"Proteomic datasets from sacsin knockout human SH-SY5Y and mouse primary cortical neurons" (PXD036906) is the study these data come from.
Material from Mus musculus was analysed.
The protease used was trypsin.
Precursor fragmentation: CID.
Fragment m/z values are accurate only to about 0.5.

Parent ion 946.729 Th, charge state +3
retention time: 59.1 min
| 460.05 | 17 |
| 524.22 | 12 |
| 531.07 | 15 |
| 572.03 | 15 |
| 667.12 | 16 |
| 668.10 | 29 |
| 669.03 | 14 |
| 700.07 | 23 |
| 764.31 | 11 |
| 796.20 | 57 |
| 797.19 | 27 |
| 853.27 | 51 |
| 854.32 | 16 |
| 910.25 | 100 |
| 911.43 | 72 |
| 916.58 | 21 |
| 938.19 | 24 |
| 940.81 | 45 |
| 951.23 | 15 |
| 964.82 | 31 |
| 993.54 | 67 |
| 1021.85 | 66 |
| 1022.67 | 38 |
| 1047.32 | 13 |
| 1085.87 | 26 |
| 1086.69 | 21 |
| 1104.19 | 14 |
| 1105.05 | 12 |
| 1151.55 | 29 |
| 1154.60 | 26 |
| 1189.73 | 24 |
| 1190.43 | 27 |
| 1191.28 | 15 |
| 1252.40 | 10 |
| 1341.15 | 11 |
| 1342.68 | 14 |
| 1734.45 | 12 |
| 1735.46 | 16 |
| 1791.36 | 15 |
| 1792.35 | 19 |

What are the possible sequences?
(+229.16)-YC(+57.02)DC(+57.02)C(+57.02)YC(+57.02)EFFGHGGPPAAPTSR (99%)

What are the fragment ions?
460.05 y4, 531.07 y5, 796.20 y8, 853.27 y9, 910.25 y10, 1047.32 y11, 524.22 y11 2+, 700.07 y14 2+, 764.31 y15 2+, 1085.87 y19 2+, 668.10 b3, 1734.45 b10, 1791.36 b11, 964.82 b12 2+, 993.54 b13 2+, 1021.85 b14 2+, 1154.60 b17 2+, 1190.43 b18 2+, 940.81 p-H2O 3+, 669.03 b3 M+1, 797.19 y8 M+1, 854.32 y9 M+1, 911.43 y10 M+1, 1792.35 b11 M+1

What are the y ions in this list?
y4, y5, y8, y9, y10, y11, y14, y15 and y19.

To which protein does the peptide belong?
Protein FAM193A (Fam193a, Q8CGI1), residues 792 to 813.

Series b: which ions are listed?
b3, b10, b11, b12, b13, b14, b17 and b18.

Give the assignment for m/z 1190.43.
The ion b18 2+ gives the peak at m/z 1190.43; it corresponds to the first 18 residues (YCDCCYCEFFGHGGPPAA), charge 2+.